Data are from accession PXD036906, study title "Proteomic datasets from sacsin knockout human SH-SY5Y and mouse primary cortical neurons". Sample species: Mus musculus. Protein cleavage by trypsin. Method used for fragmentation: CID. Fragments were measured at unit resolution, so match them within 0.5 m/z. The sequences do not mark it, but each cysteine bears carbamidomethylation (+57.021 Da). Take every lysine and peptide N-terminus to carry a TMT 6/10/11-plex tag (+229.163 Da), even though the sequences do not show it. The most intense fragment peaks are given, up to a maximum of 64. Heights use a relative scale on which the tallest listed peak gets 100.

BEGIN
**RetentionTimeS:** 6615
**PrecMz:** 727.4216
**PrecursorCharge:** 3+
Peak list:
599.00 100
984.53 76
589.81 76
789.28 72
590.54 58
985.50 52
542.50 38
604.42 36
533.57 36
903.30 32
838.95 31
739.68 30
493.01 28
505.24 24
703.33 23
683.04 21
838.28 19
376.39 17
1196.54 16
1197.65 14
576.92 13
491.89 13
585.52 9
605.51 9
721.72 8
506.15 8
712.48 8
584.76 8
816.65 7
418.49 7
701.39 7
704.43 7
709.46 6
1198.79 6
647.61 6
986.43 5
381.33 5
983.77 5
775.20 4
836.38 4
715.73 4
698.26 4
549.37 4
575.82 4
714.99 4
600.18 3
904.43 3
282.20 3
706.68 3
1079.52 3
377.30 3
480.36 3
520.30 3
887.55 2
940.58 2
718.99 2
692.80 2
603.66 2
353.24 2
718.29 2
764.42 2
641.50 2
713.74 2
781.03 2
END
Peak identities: y1+ +K (376.39) | y2+ +E (505.24) | y3+ +V (604.42) | y4+ +V (703.33) | y6+ +AL (887.55) | y7+ +P (984.53) | y7++ (493.01) | y8++ +I (549.37) | b4+ (698.26) | b6++ +HF (491.89) | b7++ +T (542.50) | b8+ +I (1196.54) | b8++ (599.00) | b10++ +PA (683.04) | b11++ +L (739.68) | b12++ +V (789.28) | b13++ +V (838.95) | b14++ +E (903.30) | b8-H2O++ (589.81) | precursor-H2O+++ (721.72) | y1+ isotope (377.30) | y2+ isotope (506.15) | y3+ isotope (605.51) | y4+ isotope (704.43) | y7+ isotope (985.50) | b8+ isotope (1197.65)
ID: TYGFHFTIPALVVEK
Confidence: firm, 99%
Elemental formula: C100[13C]8H164N20[15N]2O25; Calculated monoisotopic mass: 2179.2447 Da; Matched intensity: 74%; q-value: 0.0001; Protein: Cytoplasmic dynein 1 light intermediate chain 2 (Dync1li2, Q6PDL0); Residues: 291-305; Protein's organism: Mus musculus; Order not shown by the fragments: T1-F4, H5-F6